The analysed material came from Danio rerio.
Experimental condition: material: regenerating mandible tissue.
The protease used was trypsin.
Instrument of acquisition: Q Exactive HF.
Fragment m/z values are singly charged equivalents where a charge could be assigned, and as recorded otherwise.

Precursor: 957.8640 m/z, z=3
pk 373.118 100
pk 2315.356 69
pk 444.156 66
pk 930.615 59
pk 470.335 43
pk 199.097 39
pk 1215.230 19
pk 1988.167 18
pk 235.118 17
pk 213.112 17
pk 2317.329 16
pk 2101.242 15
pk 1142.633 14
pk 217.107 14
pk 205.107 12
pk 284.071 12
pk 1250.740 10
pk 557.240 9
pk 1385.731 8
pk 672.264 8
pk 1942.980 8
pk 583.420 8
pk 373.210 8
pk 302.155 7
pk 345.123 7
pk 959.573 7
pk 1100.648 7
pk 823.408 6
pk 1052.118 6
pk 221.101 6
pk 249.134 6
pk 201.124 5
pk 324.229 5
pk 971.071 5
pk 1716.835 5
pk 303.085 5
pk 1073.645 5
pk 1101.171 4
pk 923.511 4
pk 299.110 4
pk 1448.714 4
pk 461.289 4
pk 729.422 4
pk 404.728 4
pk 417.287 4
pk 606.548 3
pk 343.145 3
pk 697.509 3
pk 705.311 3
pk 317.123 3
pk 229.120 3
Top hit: C(pyrocam)SAAALDVLANVFRDELLPHLLPLLK [low, 40%]; else other [low, 60%]
Observed mass: 2870.570 Da
Fragment ions:
- 201.124: int. LD-CO
- 229.120: int. LD
- 235.118: int. PH
- 284.071: b3-H2O
- 324.229: int. LLP
- 345.123: a4
- 373.118: b4
- 417.287: y7++
- 444.156: b5
- 461.289: int. LLPH
- 470.335: y4
- 557.240: b6
- 583.420: y5
- 672.264: b7
- 930.615: y8
- 1988.167: y17
- 2101.242: y18
- 2315.356: y20